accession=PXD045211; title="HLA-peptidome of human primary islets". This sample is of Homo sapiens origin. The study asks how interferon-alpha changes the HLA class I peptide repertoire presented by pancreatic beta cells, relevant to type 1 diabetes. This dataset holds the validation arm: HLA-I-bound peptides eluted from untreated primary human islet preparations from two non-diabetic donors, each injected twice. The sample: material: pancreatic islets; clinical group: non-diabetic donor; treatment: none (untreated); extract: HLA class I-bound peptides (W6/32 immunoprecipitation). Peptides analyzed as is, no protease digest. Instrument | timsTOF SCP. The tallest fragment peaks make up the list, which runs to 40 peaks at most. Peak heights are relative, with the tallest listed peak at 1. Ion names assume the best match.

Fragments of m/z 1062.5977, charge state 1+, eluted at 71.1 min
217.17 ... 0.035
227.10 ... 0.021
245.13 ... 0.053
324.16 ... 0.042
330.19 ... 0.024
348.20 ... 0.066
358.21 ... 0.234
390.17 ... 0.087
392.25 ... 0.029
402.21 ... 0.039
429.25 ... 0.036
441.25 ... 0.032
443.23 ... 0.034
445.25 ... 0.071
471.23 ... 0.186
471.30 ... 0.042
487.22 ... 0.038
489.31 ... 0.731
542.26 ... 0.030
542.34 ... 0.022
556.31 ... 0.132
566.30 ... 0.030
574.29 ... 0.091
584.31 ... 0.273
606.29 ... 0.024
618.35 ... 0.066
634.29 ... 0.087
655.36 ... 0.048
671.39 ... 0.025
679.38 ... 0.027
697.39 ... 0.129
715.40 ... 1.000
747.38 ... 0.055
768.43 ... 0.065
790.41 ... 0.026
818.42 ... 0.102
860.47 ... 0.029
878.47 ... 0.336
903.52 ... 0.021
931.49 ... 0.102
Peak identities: y3 +FLI at 392.25 | y4 +P at 489.31 | y5 +E at 618.35 | y6 +P at 715.40 | y7 +Y at 878.47 | b3 +AIY at 348.20 | b4 +P at 445.25 | b5 +E at 574.29 | b7 +PF at 818.42 | b8 +L at 931.49 | y4-H2O at 471.30 | y6-H2O at 697.39 | y7-H2O at 860.47 | a7 at 790.41 | int. PE at 227.10 | int. PF at 245.13 | int. PEP at 324.16 | int. PFL at 358.21 | int. YPE at 390.17 | int. PEPF at 471.23 | int. YPEP at 487.22 | int. PEPFL at 584.31
Sequences that fit:
1. AIYPEPFLI	99%
Elemental formula: C54H79N9O13; Calculated mass: 1061.5797 Da; Error: +10.1 ppm; Intensity explained: 83%; Bonds covered: 7 of 8; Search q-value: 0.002; Protein: U2 snRNP-associated SURP motif-containing protein (U2SURP, O15042); Protein positions: 661-669; Neutral mass: 1061.590 Da